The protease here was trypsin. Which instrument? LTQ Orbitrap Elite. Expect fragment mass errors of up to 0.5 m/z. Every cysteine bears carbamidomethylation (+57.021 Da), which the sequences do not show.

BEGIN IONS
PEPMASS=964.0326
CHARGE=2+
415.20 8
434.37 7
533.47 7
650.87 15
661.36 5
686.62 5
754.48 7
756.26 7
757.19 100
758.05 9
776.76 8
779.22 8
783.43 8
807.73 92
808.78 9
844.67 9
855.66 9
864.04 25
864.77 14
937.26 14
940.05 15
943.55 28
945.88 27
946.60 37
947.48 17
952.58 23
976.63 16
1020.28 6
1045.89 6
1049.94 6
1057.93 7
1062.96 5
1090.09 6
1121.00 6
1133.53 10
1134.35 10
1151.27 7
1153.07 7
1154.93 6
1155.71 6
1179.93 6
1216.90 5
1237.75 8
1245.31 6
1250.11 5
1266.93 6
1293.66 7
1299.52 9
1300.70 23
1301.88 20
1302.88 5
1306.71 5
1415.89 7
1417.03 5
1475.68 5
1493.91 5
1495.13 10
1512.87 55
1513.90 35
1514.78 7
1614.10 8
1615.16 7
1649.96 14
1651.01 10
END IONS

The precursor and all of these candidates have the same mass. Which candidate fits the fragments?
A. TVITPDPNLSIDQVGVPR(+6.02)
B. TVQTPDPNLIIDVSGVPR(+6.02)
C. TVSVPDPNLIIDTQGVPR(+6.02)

A, peptide TVITPDPNLSIDQVGVPR(+6.02). Matches among the b and y ions: 19 for A, 4 for B and 4 for C.

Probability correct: 99%
Annotation: b4 at 415.20; y4 at 434.37; y5 at 533.47; y12++ at 650.87; y6 at 661.36; y14++ at 757.19; y7 at 776.76; y15++ at 807.73; y16++ at 864.04; y9 at 976.63; b11-H2O at 1133.53; b12 at 1266.93; y12 at 1300.70; y12 iso1 at 1301.88; y13 at 1415.89; y13 iso1 at 1417.03; b14-H2O at 1475.68; b14 at 1493.91; y14 at 1512.87; y14 iso1 at 1513.90; y15 at 1614.10; y15 iso1 at 1615.16; b16 at 1649.96; b16 iso1 at 1651.01